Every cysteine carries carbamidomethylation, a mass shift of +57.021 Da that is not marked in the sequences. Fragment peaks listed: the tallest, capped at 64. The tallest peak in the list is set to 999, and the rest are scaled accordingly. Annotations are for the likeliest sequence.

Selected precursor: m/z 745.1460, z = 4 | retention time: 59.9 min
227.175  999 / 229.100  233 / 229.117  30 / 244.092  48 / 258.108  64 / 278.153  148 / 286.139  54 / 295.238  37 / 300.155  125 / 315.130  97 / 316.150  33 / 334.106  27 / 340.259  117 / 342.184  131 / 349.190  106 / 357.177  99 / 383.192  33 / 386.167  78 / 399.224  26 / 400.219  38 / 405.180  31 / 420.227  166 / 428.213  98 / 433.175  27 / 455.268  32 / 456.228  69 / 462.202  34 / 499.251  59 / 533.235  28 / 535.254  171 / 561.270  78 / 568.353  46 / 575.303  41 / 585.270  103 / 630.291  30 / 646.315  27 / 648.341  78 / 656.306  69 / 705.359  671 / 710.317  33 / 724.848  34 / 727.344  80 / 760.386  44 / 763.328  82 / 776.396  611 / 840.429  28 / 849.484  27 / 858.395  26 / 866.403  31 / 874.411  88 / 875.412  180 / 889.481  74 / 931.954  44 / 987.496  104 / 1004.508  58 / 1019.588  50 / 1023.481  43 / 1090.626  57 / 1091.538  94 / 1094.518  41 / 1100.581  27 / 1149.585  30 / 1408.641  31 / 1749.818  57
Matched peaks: b2 = 227.175, int PM = 229.100, int DI = 229.117, int NE = 244.092, int DAA = 258.108, y2 = 278.153, int EGV = 286.139, int DIA = 300.155, int NEA = 315.130, int SDI = 316.150, int M(+15.99)EG = 334.106, b3 = 340.259, int IPM = 342.184, y3 = 349.190, int INE = 357.177, int NEAA = 386.167, int KM(+15.99)E = 405.180, y4 = 420.227, int INEA = 428.213, int M(+15.99)EGV = 433.175, int LIPM = 455.268, int PMIN = 456.228, int KM(+15.99)EG = 462.202, y5 = 535.254, b5 = 568.353, int PMINE = 585.270, y6 = 648.341, int PMINEA = 656.306, y7 = 705.359, y8 = 776.396, y9 = 889.481, y10 = 1004.508, y11 = 1091.538
Interpretation: ILIPMINEAAFIKM(+15.99)EGVSDIAGIDAAMK
ID confidence: 85%
Close rivals: ILIPM(+15.99)INEAAFIKMEGVSDIAGIDAAMK (5%)
The peaks do not settle the modification site.
Modified residues: oxidation on M14; Elemental formula: C132H221N31O40S3; Theoretical neutral mass: 2976.5374 Da; Bonds covered: 13 of 27; Measured neutral mass: 2976.555 Da

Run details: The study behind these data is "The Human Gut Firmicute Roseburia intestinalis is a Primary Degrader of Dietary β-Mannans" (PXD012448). Source species: Roseburia intestinalis L1-82. Experimental condition: strain: L1-82; genome: PRJNA30005; medium: YCFA with 0.5% glucose; time: mid-exponential phase. Protein cleavage by trypsin. Spectra from Q Exactive, fragmentation method HCD.